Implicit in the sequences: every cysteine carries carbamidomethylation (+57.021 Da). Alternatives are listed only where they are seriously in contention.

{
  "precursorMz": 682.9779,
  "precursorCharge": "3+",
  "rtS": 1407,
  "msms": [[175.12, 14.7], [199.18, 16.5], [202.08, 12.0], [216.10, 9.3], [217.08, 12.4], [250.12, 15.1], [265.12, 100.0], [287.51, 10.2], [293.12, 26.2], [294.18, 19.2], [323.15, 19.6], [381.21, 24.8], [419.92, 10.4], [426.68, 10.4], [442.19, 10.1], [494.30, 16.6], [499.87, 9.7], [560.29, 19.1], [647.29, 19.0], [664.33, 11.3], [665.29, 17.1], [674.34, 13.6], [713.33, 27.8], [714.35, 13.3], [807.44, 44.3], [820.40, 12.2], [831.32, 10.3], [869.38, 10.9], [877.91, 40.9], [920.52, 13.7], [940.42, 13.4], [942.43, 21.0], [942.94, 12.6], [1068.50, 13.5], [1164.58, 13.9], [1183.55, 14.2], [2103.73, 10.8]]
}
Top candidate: YEDTINQDKDTDDISFK - firm
PTMs: none
Calculated monoisotopic mass: 2045.9066 Da
Mass error: +2.6 ppm
Matched intensity: 51%
Backbone bonds with an ion: 10 of 16
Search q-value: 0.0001
Fragment annotation:
y2 294.18
y3 381.21
y4 494.30
y8 940.42
y9 1068.50
y10 1183.55
y12(2+) 713.33
y14(2+) 820.40
y15(2+) 877.91
y16(2+) 942.43
b2 293.12
y15-NH3(2+) 869.38
a2 265.12
int(DT) 217.08

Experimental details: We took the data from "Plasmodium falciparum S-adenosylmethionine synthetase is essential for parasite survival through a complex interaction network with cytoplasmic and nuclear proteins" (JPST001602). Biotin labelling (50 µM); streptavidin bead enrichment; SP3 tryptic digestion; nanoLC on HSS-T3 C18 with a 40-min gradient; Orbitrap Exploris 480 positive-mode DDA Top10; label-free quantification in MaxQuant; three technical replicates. Protein digestion was performed with trypsin. MS2 fragmentation method: HCD.